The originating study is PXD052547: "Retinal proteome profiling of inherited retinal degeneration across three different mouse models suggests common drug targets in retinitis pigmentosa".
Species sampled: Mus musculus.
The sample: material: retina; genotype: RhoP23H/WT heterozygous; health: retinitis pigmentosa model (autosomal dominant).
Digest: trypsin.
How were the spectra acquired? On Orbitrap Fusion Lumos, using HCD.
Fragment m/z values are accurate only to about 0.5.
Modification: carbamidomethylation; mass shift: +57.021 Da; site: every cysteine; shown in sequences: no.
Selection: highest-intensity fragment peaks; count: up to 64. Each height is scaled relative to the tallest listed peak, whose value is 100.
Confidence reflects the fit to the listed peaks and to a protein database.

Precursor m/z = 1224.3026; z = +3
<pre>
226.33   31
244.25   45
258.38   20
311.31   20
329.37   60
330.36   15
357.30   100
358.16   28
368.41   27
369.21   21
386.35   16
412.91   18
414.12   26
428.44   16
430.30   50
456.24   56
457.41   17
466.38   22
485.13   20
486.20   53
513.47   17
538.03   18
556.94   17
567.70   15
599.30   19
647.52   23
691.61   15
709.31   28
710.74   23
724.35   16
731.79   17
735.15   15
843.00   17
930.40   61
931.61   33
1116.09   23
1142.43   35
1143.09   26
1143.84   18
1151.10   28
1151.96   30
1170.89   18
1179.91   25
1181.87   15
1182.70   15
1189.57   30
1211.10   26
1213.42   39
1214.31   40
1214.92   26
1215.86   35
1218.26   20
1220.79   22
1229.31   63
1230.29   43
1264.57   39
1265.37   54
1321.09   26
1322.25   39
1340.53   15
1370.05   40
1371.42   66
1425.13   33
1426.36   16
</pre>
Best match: VSGLVGPVNPAACRPAELLAQ(+0.98)EAGVALVPWGCPGTR
Certainty: 0.30
Other contenders: VSGLVGPVNPAACRPAELLAQEAGVALVPWGCPGTR via the M+1 peak, 0.30; VSGLVGPVN(+0.98)PAACRPAELLAQEAGVALVPWGCPGTR, 0.15
Fragment annotation under the best match: 430.30 -> y4, 647.52 -> y6, 930.40 -> y8, 1142.43 -> y10, 1213.42 -> y11, 1340.53 -> y25 2+, 1425.13 -> y27 2+, 244.25 -> b3, 357.30 -> b4, 456.24 -> b5, 513.47 -> b6, 709.31 -> b8, 1116.09 -> b22 2+, 1151.96 -> b23 2+, 1179.91 -> b24 2+, 1265.37 -> b26 2+, 1371.42 -> b28 2+, 1220.79 -> b25-H2O 2+, 1218.26 -> precursor-H2O 3+, 358.16 -> b4 iso1, 457.41 -> b5 iso1